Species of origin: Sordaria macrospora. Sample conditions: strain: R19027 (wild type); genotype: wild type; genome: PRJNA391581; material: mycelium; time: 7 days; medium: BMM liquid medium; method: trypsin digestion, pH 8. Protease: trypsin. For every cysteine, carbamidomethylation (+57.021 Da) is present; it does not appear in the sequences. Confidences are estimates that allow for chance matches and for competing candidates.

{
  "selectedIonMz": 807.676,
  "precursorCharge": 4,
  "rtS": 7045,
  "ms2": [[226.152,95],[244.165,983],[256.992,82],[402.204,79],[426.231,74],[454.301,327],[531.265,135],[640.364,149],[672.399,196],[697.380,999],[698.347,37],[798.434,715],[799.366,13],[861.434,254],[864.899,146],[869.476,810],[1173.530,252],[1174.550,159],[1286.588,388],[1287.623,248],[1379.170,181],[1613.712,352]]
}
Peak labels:
226.152	y2-H2O
244.165	y2
402.204	b4
426.231	y9-H2O++
454.301	y4
531.265	b5-H2O
640.364	y6
697.380	y7
798.434	y8
861.434	b8
869.476	y9
1379.170	b26-NH3++
Match: TVNSFVNVIDFFQQHIAADLVATGGEPIPK
Conf.: fairly confident
Mods: none; Calculated monoisotopic mass: 3226.6663 Da; Matched intensity: 72%; Cleavages seen: 8 of 29; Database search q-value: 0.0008; Protein: Importin N-terminal domain-containing protein (SMACR_04482, A0A8S9A044); Location: 441-470; Species: Sordaria macrospora; Precursor neutral mass: 3226.675 Da; Residues the ladder does not order: T1-S4, F5-V8, I9-V21, G25-E26, P27-I28, P29-K30